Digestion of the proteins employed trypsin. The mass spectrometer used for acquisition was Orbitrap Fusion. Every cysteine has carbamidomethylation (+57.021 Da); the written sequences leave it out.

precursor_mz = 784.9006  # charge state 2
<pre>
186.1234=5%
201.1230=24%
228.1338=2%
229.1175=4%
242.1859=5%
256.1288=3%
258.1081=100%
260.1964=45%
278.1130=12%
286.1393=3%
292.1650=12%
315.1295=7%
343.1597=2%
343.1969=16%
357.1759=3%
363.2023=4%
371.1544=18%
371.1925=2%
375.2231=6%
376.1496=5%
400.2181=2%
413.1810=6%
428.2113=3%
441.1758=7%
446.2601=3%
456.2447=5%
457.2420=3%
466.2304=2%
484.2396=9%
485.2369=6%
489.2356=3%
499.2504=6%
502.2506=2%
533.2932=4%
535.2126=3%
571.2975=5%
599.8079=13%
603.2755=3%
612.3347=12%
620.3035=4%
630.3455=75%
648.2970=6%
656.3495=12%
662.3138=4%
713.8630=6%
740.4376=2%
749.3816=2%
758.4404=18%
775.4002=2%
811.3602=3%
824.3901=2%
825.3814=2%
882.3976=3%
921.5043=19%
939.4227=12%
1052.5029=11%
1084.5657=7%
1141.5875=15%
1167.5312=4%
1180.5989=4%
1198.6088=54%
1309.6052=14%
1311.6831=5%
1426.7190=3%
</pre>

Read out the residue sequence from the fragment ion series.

The precursor at m/z 784.9006, charge 2+, has a neutral mass of 1567.787 Da.

Reading from the C-terminal end, the y series starts at water plus a proton (19.018):
y2 260.1964: +241.1786 = a mass that would fit K + L/I
y3 375.2231: +115.0267 = D
y4 446.2601: +71.0370 = A
y5 533.2932: +87.0331 = S
y6 630.3455: +97.0523 = P
y7 758.4404: +128.0949 = K
y8 921.5043: +163.0639 = Y
y9 1084.5657: +163.0614 = Y
y10 1141.5875: +57.0218 = G
y11 1198.6088: +57.0213 = G
y12 1311.6831: +113.0743 = L/I
y13 1426.7190: +115.0359 = D
Beyond the last y ion, up to the whole peptide (MH+): 142.07 = a mass that would fit A + A

From a start of one proton (1.007), the b ions read from the N-terminal end:
b? 258.1081: +257.1008 = a mass that would fit A + W, or C(+57.02) + P, or E + Q
b? 371.1925: +113.0844 = L/I
b? 428.2113: +57.0188 = G
b? 485.2369: +57.0256 = G
b? 648.2970: +163.0601 = Y
b? 811.3602: +163.0632 = Y
b? 1309.6052: +498.2450 = an unresolved gap
(MH+ - H2O) less the final b ion: 241.18 = a mass that would fit K + L/I

That gives [142.07]DLGGYYKPSAD[241.1786]; these steps do not settle the rest. Leu and Ile weigh the same, so both are written L.

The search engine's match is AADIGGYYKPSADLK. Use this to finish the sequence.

AA weighs 142.074, for the gap of 142.07.
LK weighs 241.179, for the gap of 241.1786.
The peptide's calculated mass is 1567.788 Da.

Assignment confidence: near certain
Matched peaks:
201.1230  internal DI-28
228.1338  internal IGG
229.1175  internal DI
242.1859  y2-18
256.1288  internal PSA
258.1081  b3
260.1964  y2
278.1130  internal GGY
286.1393  internal DIG
292.1650  internal YK
343.1597  internal DIGG
343.1969  a4
357.1759  internal ADIG
371.1544  internal PSAD
371.1925  b4
375.2231  y3
400.2181  a5
428.2113  b5
441.1758  internal GGYY
446.2601  y4
457.2420  a6
484.2396  internal PSADL
485.2369  b6
533.2932  y5
571.2975  y10^2+
599.8079  y11^2+
612.3347  y6-18
620.3035  a7
630.3455  y6
648.2970  b7
656.3495  y12^2+
713.8630  y13^2+
749.3816  y14^2+
758.4404  y7
811.3602  b8
921.5043  y8
1084.5657  y9
1141.5875  y10
1180.5989  y11-18
1198.6088  y11
1309.6052  b13
1311.6831  y12
1426.7190  y13